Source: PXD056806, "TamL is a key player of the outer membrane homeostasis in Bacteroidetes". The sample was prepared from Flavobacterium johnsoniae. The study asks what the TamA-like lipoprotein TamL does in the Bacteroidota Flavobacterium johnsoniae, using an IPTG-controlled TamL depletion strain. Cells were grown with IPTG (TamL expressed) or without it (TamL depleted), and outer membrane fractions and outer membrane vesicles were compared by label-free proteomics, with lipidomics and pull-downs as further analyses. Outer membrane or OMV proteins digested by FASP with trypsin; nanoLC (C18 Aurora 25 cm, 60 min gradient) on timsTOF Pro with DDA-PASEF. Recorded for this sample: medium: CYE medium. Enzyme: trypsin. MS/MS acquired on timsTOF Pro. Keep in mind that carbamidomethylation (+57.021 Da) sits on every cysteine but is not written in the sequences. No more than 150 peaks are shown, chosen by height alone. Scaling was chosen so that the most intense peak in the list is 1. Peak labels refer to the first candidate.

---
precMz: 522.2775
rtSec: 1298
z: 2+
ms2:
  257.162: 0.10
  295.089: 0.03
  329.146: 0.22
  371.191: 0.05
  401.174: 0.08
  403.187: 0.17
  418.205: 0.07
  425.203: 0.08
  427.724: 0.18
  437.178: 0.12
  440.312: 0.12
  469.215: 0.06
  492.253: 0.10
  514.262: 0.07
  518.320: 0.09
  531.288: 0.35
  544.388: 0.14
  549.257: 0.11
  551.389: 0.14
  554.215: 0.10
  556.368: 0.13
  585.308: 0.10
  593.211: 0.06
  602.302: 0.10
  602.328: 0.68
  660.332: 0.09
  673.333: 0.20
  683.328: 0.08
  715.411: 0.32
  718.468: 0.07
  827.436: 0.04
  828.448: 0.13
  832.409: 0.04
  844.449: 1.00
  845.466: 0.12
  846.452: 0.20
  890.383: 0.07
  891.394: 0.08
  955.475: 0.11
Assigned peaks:
418.205: y(3) +ENR
531.288: y(4) +I
602.328: y(5) +A
715.411: y(6) +I
844.449: y(7) +E
329.146: b(3) +AQE
401.174: y(3)-NH3
514.262: y(4)-NH3
585.308: y(5)-NH3
827.436: y(7)-NH3
955.475: y(8)-NH3
425.203: b(4)-NH3
371.191: internal QEI
Peptide candidates:
1. AQEIAIENR (confidence 99%)
Calculated monoisotopic mass: 1042.5407 Da | Mass error: -0.3 ppm | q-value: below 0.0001 | Stretches of unproven order: A1-Q2, E7-R9